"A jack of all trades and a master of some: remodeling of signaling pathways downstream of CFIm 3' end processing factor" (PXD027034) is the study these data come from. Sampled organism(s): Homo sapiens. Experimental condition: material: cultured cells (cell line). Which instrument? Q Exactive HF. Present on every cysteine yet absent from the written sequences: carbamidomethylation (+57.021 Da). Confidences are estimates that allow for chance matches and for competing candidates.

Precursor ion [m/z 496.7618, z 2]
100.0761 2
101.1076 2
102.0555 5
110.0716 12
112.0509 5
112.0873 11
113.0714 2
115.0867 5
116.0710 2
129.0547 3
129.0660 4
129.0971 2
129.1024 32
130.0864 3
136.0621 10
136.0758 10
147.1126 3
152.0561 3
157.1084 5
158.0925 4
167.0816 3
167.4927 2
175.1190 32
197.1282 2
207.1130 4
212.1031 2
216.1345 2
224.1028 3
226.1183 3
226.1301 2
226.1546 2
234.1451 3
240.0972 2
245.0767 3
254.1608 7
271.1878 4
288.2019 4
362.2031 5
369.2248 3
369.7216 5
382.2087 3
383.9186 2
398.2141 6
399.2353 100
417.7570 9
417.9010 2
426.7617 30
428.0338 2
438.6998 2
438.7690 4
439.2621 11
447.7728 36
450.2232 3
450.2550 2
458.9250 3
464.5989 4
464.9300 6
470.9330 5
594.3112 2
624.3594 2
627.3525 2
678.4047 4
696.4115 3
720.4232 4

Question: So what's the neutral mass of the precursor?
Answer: With 1.00728 as the proton mass, (m/z − 1.00728) × 2 = 991.509 Da.

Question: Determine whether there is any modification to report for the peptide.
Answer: Yes, the following: phosphorylation on S5.

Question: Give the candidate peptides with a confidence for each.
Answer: RPAGS[Phospho]RLR 0.95

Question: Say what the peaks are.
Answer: 447.7728 is p-H3PO4²⁺, 175.1190 is y1, 112.0873 is immonium R-NH3, 254.1608 is b2, 369.7216 is y7-H3PO4²⁺, 157.1084 is y1-H2O, 720.4232 is b7-H3PO4, 158.0925 is y1-NH3, 288.2019 is y2, 226.1183 is PAG internal, 382.2087 is b4, 226.1301 is b5-H3PO4²⁺

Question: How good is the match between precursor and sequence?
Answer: The m/z calculates to 496.7611, so the error is +1.4 ppm.

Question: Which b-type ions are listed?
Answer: b2 and b4.

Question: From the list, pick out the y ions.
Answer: y1 and y2.